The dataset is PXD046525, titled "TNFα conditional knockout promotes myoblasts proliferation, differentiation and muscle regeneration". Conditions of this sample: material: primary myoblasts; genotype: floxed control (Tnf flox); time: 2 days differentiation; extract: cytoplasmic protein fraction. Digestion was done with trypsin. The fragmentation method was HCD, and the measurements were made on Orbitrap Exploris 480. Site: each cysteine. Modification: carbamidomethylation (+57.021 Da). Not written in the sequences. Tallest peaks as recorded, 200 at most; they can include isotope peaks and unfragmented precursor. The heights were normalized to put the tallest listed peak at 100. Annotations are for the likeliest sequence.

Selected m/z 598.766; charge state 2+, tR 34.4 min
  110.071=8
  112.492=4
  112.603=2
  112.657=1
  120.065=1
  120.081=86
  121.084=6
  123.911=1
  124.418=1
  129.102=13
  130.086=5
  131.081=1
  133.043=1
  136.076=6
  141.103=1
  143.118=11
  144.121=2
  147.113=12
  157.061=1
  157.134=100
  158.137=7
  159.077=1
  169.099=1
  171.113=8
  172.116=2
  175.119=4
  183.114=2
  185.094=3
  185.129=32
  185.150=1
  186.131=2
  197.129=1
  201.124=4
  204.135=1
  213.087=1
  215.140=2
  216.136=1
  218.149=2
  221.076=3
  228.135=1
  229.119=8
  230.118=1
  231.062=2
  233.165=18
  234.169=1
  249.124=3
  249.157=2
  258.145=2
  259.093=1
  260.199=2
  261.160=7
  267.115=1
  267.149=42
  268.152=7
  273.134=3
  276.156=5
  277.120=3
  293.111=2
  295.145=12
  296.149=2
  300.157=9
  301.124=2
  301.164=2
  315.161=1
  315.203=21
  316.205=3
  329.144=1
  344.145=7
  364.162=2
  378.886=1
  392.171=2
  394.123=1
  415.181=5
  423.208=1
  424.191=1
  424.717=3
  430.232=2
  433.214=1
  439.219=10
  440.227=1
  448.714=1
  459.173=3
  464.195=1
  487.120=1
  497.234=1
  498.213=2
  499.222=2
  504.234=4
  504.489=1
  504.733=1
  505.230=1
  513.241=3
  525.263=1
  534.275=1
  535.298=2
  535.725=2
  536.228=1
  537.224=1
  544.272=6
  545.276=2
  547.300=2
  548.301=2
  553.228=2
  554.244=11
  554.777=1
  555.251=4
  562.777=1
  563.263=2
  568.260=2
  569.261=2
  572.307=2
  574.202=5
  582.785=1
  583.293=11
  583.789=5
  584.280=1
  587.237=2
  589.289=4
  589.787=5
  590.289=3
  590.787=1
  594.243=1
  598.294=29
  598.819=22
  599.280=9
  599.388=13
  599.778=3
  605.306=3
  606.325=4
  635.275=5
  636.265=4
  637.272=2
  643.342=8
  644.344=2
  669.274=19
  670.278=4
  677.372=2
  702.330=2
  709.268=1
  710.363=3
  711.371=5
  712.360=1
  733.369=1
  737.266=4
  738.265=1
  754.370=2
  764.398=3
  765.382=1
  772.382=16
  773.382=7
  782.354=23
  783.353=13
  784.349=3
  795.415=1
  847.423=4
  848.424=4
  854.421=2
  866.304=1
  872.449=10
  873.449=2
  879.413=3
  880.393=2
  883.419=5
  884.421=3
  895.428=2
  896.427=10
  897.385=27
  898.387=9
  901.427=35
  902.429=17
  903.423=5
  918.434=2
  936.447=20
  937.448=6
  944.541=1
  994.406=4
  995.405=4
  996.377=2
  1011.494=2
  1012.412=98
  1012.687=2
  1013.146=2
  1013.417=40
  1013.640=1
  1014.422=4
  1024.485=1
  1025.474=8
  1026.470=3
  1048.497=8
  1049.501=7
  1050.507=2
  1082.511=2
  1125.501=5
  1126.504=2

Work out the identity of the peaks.
147.113 (y1 +K) | 276.156 (y2 +E) | 439.219 (y3 +Y) | 554.244 (y4 +D) | 669.274 (y5 +D) | 782.354 (y6 +L) | 897.385 (y7 +D) | 1012.412 (y8 +D) | 1125.501 (y9 +L) | 185.129 (b2 +AL) | 300.157 (b3 +D) | 415.181 (b4 +D) | 129.102 (y1-H2O) | 130.086 (y1-NH3) | 258.145 (y2-H2O) | 537.224 (y4-NH3) | 994.406 (y8-H2O) | 157.134 (a2) | 201.124 (int LD-CO) | 229.119 (int LD) | 231.062 (int DD) | 293.111 (int YE) | 344.145 (int LDD) | 394.123 (int DDY) | 459.173 (int DDLD) | 136.076 (imm(Y)) | 158.137 (a2 iso1) | 186.131 (b2 iso1) | 440.227 (y3 iso1) | 555.251 (y4 iso1) | 670.278 (y5 iso1) | 783.353 (y6 iso1) | 898.387 (y7 iso1) | 995.405 (y8-H2O iso1) | 1013.417 (y8 iso1) | 1014.422 (y8 iso2) | 1126.504 (y9 iso1)

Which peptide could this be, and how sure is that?
ALDDLDDYEK
How sure: probable, 90%

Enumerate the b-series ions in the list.
b2, b3 and b4.